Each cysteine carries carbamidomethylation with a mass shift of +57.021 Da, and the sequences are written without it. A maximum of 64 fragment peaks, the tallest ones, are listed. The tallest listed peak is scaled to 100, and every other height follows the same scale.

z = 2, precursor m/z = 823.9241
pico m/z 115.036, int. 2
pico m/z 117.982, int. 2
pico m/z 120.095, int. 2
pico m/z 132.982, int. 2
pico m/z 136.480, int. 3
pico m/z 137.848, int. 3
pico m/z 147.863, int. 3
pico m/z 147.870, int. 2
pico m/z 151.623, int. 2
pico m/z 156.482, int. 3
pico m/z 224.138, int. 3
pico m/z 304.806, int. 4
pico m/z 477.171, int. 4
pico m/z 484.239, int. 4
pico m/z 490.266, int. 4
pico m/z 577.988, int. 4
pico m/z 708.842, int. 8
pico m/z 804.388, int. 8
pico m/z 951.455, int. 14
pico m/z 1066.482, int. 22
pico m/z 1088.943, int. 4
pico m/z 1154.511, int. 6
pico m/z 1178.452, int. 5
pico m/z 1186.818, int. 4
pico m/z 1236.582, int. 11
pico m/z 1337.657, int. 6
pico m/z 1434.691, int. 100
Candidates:
  LVPTGLDFGQEGFTR(+10) | 99%
Mods: a heavy SILAC label on R15 | Molecular formula: C68[13C]6H113N15[15N]4O23 | Calculated mass: 1645.8339 Da | Bond coverage: 6 of 14 | Protein: 28S rRNA (cytosine(4447)-C(5))-methyltransferase (NOP2, P46087) | Position in protein: 539-553 | Organism: Homo sapiens | Measured neutral mass: 1645.834 Da | Order not shown by the fragments: L1-V2, P3-T4, G5-L6, G9-E11, G12-R15
Peak labels:
pico m/z 115.036, int. 2 ?
pico m/z 117.982, int. 2 ?
pico m/z 120.095, int. 2 ?
pico m/z 132.982, int. 2 ?
pico m/z 136.480, int. 3 ?
pico m/z 137.848, int. 3 ?
pico m/z 147.863, int. 3 ?
pico m/z 147.870, int. 2 ?
pico m/z 151.623, int. 2 ?
pico m/z 156.482, int. 3 ?
pico m/z 224.138, int. 3 ?
pico m/z 304.806, int. 4 ?
pico m/z 477.171, int. 4 ?
pico m/z 484.239, int. 4 int PTGLD
pico m/z 490.266, int. 4 y4
pico m/z 577.988, int. 4 ?
pico m/z 708.842, int. 8 y13-H2O^2
pico m/z 804.388, int. 8 y7
pico m/z 951.455, int. 14 y8
pico m/z 1066.482, int. 22 y9
pico m/z 1088.943, int. 4 ?
pico m/z 1154.511, int. 6 ?
pico m/z 1178.452, int. 5 ?
pico m/z 1186.818, int. 4 ?
pico m/z 1236.582, int. 11 y11
pico m/z 1337.657, int. 6 ?
pico m/z 1434.691, int. 100 y13

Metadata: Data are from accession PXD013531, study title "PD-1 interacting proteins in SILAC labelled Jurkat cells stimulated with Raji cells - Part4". The sample material stems from Homo sapiens. Conditions of this sample: strain: Jurkat T cells with heavy-labelled Raji B cells; material: PD-1-OST affinity-purified complexes from cell lysate; extract: Strep-Tactin affinity purification. Cleavage enzyme: trypsin. Measured on Orbitrap Fusion Lumos. Peaks come from MaxQuant's processed lists, in which most multiply charged fragments are given as 1+.